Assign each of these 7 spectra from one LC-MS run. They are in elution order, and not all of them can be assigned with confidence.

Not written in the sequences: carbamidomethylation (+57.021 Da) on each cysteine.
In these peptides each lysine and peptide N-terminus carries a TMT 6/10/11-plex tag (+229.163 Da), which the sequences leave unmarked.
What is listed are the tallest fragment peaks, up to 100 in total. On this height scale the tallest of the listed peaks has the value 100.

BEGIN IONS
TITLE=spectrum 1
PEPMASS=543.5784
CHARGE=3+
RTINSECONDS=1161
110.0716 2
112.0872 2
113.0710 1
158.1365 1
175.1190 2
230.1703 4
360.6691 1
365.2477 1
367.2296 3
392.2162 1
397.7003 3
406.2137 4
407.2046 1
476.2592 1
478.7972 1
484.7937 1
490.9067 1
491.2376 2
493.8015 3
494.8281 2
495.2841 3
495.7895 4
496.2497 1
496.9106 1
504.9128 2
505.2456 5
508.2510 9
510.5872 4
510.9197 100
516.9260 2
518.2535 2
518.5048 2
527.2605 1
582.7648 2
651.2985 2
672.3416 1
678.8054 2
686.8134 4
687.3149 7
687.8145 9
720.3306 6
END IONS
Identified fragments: [(175.1190, "y1"), (367.2296, "b1"), (527.2605, "b2"), (406.2137, "b4++"), (407.2046, "y3-H3PO4"), (508.2510, "y4-H3PO4"), (720.3306, "y6-H3PO4"), (360.6691, "y6-H3PO4++"), (582.7648, "y9-H3PO4++"), (397.7003, "b4-NH3++"), (510.9197, "prec-H3PO4+++"), (110.0716, "immonium H"), (112.0872, "immonium R-NH3"), (230.1703, "intact tag")]
Candidate peptides:
- HCQRPDTYS(+79.97)R (85%)
- HCQRPDT(+79.97)YSR (15%)
Elemental formula: C61[13C]4H103N21[15N]O23PS | Explained intensity: 67% | Cleavages seen: 4 of 9 | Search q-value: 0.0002

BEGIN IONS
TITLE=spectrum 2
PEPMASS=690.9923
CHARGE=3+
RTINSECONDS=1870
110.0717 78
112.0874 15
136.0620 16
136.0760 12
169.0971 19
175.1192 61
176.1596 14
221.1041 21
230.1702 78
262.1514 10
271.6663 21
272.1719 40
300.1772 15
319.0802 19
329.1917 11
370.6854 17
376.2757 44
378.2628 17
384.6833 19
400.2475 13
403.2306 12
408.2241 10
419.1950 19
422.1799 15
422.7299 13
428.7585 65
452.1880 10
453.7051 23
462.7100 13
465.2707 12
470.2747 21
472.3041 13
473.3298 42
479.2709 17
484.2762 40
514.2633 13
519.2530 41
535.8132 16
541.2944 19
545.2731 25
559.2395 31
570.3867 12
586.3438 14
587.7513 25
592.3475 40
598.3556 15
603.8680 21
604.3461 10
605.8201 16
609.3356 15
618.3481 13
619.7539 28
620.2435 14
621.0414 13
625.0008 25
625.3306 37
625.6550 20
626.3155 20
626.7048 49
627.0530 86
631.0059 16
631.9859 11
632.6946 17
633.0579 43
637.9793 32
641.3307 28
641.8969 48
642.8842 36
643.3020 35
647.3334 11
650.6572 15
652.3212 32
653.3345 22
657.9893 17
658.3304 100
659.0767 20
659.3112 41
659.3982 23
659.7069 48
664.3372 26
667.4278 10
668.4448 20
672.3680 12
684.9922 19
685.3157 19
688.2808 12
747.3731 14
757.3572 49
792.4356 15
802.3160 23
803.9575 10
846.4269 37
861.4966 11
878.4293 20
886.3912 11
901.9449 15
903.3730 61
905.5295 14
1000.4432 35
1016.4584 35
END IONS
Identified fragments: [(175.1192, "y1"), (262.1514, "y2"), (422.1799, "y3"), (559.2395, "y4"), (688.2808, "y5"), (802.3160, "y6"), (903.3730, "y7"), (452.1880, "y7++"), (1016.4584, "y8"), (384.6833, "b5++"), (643.3020, "y11-H2O++"), (271.6663, "b3-H3PO4++"), (300.1772, "b4-H3PO4++"), (419.1950, "b6-H2O++"), (422.7299, "b7-H3PO4++"), (462.7100, "b7-H2O++"), (479.2709, "b8-H3PO4++"), (519.2530, "b8-H2O++"), (535.8132, "b9-H3PO4++"), (586.3438, "b10-H3PO4++"), (626.3155, "b10-H2O++"), (658.3304, "prec-H3PO4+++"), (684.9922, "prec-H2O+++"), (685.3157, "prec-NH3+++"), (110.0717, "immonium H"), (112.0874, "immonium R-NH3"), (230.1702, "intact tag")]
Candidate peptides:
- RSS(+79.97)GASSLLTNEHCSR (50%)
- RS(+79.97)SGASSLLTNEHCSR (50%)

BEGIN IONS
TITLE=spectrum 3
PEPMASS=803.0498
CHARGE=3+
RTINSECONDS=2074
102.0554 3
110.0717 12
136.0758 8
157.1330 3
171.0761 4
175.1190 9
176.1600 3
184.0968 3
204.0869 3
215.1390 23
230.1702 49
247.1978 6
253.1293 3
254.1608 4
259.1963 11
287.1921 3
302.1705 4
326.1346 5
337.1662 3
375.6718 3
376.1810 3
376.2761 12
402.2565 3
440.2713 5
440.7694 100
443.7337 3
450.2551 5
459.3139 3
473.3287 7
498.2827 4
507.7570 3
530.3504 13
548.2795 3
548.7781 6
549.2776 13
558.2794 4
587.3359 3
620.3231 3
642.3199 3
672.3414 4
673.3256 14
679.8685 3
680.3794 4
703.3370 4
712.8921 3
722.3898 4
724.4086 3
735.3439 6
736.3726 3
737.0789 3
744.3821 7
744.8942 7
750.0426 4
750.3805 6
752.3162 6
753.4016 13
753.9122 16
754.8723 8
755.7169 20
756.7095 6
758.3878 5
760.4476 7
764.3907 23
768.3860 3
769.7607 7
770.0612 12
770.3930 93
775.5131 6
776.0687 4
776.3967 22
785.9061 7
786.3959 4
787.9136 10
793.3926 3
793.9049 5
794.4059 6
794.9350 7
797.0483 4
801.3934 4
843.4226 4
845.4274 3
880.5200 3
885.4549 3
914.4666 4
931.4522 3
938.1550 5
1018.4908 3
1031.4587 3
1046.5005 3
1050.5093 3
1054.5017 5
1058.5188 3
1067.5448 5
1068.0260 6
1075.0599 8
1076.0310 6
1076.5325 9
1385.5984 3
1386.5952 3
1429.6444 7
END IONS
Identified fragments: [(376.2761, "y1"), (530.3504, "y3"), (440.7694, "y6++"), (498.2827, "y7++"), (679.8685, "y10++"), (787.9136, "y12++"), (845.4274, "y13++"), (287.1921, "b1"), (450.2551, "b2"), (620.3231, "b4-H3PO4"), (735.3439, "b5-H3PO4"), (1429.6444, "b11-H3PO4"), (259.1963, "a1"), (770.3930, "prec-H3PO4+++"), (797.0483, "prec-H2O+++"), (102.0554, "immonium E"), (110.0717, "immonium H"), (136.0758, "immonium Y"), (230.1702, "intact tag")]
Candidate peptides:
- GYTS(+79.97)DSEVYTDHGRPGK (70%)
- GYT(+79.97)SDSEVYTDHGRPGK (25%)

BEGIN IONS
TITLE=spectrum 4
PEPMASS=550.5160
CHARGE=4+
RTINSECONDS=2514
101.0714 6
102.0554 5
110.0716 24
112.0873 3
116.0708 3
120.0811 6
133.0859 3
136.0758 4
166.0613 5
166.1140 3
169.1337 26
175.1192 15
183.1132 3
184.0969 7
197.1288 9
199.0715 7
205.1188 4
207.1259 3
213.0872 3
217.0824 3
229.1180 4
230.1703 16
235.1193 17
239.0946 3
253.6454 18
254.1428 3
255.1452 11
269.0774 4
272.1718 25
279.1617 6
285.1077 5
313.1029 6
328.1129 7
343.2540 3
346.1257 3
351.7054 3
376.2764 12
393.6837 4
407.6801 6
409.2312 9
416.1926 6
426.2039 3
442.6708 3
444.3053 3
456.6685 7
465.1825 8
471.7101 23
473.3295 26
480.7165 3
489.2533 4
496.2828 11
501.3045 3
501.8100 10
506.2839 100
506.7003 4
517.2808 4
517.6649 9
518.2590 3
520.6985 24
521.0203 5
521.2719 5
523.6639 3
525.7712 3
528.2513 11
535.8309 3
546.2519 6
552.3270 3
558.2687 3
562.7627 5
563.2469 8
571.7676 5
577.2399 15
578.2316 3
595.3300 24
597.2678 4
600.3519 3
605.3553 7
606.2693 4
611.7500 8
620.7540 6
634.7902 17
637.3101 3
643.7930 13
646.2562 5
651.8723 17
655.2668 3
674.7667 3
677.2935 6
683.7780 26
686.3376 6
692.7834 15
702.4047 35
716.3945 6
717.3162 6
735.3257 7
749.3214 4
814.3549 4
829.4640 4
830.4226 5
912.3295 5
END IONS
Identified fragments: [(175.1192, "y1"), (272.1718, "y2"), (409.2312, "y3"), (205.1188, "y3++"), (506.2839, "y4"), (253.6454, "y4++"), (605.3553, "y5"), (702.4047, "y6"), (351.7054, "y6++"), (912.3295, "b5"), (456.6685, "b5++"), (520.6985, "b6++"), (577.2399, "b7++"), (620.7540, "b8++"), (692.7834, "b10++"), (749.3214, "b11++"), (255.1452, "y2-NH3"), (489.2533, "y4-NH3"), (677.2935, "b4-H3PO4"), (814.3549, "b5-H3PO4"), (407.6801, "b5-H3PO4++"), (471.7101, "b6-H3PO4++"), (528.2513, "b7-H3PO4++"), (571.7676, "b8-H3PO4++"), (611.7500, "b8-H2O++"), (655.2668, "b9-H2O++"), (643.7930, "b10-H3PO4++"), (683.7780, "b10-H2O++"), (169.1337, "int(PV-CO)"), (197.1288, "int(PV)"), (207.1259, "int(PH-CO)"), (235.1193, "int(PH)"), (101.0714, "immonium Q"), (110.0716, "immonium H"), (112.0873, "immonium R-NH3"), (230.1703, "intact tag")]
Candidate peptides:
- S(+79.97)CSMHQLSSGIPVPHPR (65%)
- SCS(+79.97)MHQLSSGIPVPHPR (35%)

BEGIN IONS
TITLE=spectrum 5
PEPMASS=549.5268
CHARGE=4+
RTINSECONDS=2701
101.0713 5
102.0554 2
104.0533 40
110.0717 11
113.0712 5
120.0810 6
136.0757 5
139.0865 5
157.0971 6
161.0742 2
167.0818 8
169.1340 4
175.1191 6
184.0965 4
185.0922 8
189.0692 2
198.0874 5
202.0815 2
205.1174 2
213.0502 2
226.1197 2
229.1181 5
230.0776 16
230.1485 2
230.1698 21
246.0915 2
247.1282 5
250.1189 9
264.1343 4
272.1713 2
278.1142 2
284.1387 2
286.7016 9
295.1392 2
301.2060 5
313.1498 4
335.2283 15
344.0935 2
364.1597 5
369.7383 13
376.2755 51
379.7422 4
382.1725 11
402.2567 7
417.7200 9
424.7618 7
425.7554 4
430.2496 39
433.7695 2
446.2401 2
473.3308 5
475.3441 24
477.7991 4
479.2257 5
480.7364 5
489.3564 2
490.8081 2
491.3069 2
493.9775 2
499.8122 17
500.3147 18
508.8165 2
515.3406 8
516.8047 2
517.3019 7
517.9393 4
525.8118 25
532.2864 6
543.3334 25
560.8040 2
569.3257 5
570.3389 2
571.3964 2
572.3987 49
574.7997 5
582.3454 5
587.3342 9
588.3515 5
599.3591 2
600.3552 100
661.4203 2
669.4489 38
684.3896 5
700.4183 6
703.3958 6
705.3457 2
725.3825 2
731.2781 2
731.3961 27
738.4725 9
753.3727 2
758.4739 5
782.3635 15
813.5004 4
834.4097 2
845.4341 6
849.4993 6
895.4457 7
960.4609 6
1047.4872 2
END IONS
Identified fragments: [(376.2755, "y1"), (475.3441, "y2"), (572.3987, "y3"), (286.7016, "y3++"), (669.4489, "y4"), (335.2283, "y4++"), (574.7997, "y8++"), (301.2060, "b1"), (430.2496, "b2"), (543.3334, "b3"), (600.3552, "b4"), (731.3961, "b5"), (845.4341, "b6"), (960.4609, "b7"), (1047.4872, "b8"), (738.4725, "y5-H3PO4"), (369.7383, "y5-H3PO4++"), (433.7695, "y6-H3PO4++"), (525.8118, "y8-H3PO4++"), (569.3257, "y9-H3PO4++"), (582.3454, "b4-H2O"), (402.2567, "a2"), (515.3406, "a3"), (703.3958, "a5"), (157.0971, "int(SP-CO)"), (161.0742, "int(GM-CO)"), (167.0818, "int(SP-H2O)"), (185.0922, "int(SP)"), (189.0692, "int(GM)"), (202.0815, "int(ND-CO)"), (230.0776, "int(ND)"), (246.0915, "int(MN)"), (295.1392, "int(PSQ-H2O)"), (313.1498, "int(PSQ)"), (101.0713, "immonium Q"), (102.0554, "immonium E"), (104.0533, "immonium M"), (230.1698, "intact tag")]
Candidate peptides:
- AELGMNDSPSQS(+79.97)PPVK (99%)
Elemental formula: C85[13C]8H154N21[15N]2O33PS | Explained intensity: 67% | Cleavages seen: 12 of 15

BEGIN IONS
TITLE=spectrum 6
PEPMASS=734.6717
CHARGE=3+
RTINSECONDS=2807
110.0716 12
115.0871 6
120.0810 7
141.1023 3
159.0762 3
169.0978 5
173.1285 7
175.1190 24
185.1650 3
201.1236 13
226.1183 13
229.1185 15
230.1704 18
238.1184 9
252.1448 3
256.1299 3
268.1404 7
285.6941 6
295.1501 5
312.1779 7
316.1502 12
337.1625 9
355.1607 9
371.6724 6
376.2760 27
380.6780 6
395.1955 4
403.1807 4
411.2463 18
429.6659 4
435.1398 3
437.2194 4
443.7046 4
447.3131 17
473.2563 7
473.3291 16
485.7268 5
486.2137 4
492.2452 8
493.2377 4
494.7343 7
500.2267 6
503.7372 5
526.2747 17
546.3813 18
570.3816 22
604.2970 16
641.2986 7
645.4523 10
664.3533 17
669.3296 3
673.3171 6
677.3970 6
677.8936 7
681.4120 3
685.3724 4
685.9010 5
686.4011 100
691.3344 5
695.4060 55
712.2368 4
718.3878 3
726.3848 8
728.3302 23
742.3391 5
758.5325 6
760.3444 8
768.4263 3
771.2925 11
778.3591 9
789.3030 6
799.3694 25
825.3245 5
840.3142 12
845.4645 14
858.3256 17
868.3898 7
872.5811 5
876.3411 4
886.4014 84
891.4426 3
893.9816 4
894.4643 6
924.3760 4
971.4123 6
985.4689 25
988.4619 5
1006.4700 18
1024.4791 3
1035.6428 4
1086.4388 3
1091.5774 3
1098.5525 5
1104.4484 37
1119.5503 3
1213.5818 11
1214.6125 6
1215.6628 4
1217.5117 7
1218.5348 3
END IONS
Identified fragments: [(175.1190, "y1"), (312.1779, "y2"), (411.2463, "y3"), (526.2747, "y4"), (641.2986, "y5"), (728.3302, "y6"), (799.3694, "y7"), (886.4014, "y8"), (443.7046, "y8++"), (985.4689, "y9"), (493.2377, "y9++"), (1098.5525, "y10"), (1213.5818, "y11"), (789.3030, "b5"), (876.3411, "b6"), (1104.4484, "b8"), (295.1501, "y2-NH3"), (868.3898, "y8-H2O"), (473.2563, "b3-H3PO4"), (604.2970, "b4-H3PO4"), (691.3344, "b5-H3PO4"), (771.2925, "b5-H2O"), (778.3591, "b6-H3PO4"), (858.3256, "b6-H2O"), (891.4426, "b7-H3PO4"), (971.4123, "b7-H2O"), (1006.4700, "b8-H3PO4"), (1086.4388, "b8-H2O"), (1119.5503, "b9-H3PO4"), (316.1502, "int(SID)"), (403.1807, "int(SSID)"), (110.0716, "immonium H"), (230.1704, "intact tag")]
Candidate peptides:
- S(+79.97)SSMSSIDLVSASDDVHR (40%)
- SSS(+79.97)MSSIDLVSASDDVHR (25%)
- SS(+79.97)SMSSIDLVSASDDVHR (25%)

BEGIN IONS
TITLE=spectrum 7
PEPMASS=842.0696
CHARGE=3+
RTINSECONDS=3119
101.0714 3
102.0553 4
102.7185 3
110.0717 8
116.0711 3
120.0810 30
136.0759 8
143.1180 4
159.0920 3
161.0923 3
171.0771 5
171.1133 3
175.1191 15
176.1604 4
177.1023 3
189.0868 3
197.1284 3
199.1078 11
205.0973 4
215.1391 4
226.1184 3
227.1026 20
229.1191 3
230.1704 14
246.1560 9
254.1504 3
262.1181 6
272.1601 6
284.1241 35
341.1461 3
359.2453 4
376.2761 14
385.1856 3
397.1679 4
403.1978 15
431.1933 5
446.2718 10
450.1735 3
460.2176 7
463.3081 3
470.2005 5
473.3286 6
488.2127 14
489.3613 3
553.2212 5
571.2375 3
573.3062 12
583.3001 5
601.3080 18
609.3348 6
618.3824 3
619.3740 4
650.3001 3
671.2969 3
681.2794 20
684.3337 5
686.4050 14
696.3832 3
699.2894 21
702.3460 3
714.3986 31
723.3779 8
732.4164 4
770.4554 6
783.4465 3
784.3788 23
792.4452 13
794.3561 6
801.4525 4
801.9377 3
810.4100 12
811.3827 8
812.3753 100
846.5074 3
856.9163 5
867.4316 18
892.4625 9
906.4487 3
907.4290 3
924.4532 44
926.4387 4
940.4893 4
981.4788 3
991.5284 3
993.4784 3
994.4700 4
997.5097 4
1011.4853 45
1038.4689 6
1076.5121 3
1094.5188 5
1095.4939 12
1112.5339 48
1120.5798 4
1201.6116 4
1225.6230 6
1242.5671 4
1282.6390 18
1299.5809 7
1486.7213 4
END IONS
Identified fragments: [(175.1191, "y1"), (246.1560, "y2"), (446.2718, "y4"), (609.3348, "y5"), (723.3779, "y6"), (810.4100, "y7"), (867.4316, "y8"), (924.4532, "y9"), (1011.4853, "y10"), (1112.5339, "y11"), (1225.6230, "y12"), (1282.6390, "y13"), (1486.7213, "y15"), (856.9163, "y17++"), (397.1679, "b1"), (571.2375, "b3"), (699.2894, "b4"), (812.3753, "b5"), (1038.4689, "b7"), (1095.4939, "b8"), (1242.5671, "b9"), (1299.5809, "b10"), (906.4487, "y9-H2O"), (907.4290, "y9-NH3"), (993.4784, "y10-H2O"), (1094.5188, "y11-H2O"), (553.2212, "b3-H2O"), (601.3080, "b4-H3PO4"), (681.2794, "b4-H2O"), (714.3986, "b5-H3PO4"), (940.4893, "b7-H3PO4"), (997.5097, "b8-H3PO4"), (1201.6116, "b10-H3PO4"), (671.2969, "a4"), (784.3788, "a5"), (143.1180, "int(GL-CO)"), (161.0923, "int(TS-CO)"), (171.0771, "int(TS-H2O)"), (171.1133, "int(GL)"), (177.1023, "int(GF-CO)"), (189.0868, "int(TS)"), (197.1284, "int(LT-H2O)"), (199.1078, "int(PE-CO)"), (205.0973, "int(GF)"), (215.1391, "int(LT)"), (227.1026, "int(PE)"), (254.1504, "int(GLT-H2O)"), (262.1181, "int(GFG)"), (272.1601, "int(GLT)"), (284.1241, "int(PEG)"), (431.1933, "int(PEGF)"), (488.2127, "int(PEGFG)"), (101.0714, "immonium Q"), (102.0553, "immonium E"), (120.0810, "immonium F"), (136.0759, "immonium Y"), (230.1704, "intact tag")]
Candidate peptides:
- S(+79.97)SSQIPEGFGLTSGGSNYSLAR (75%)
- SS(+79.97)SQIPEGFGLTSGGSNYSLAR (25%)

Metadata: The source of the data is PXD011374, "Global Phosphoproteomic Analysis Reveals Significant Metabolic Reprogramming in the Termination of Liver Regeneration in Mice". The sample was sourced from Mus musculus. Liver lysed in 8 M urea, reduced, alkylated and trypsin-digested. Peptides TMT-labelled and pooled, fractionated by high-pH reverse-phase HPLC into 12 fractions, IMAC phosphopeptide enrichment, then LC-MS/MS on a Q Exactive Plus. Conditions of this sample: material: liver; extract: phosphopeptides (IMAC enrichment). Proteins were cut into peptides with trypsin. Spectra were acquired by HCD fragmentation; the instrument was Q Exactive Plus.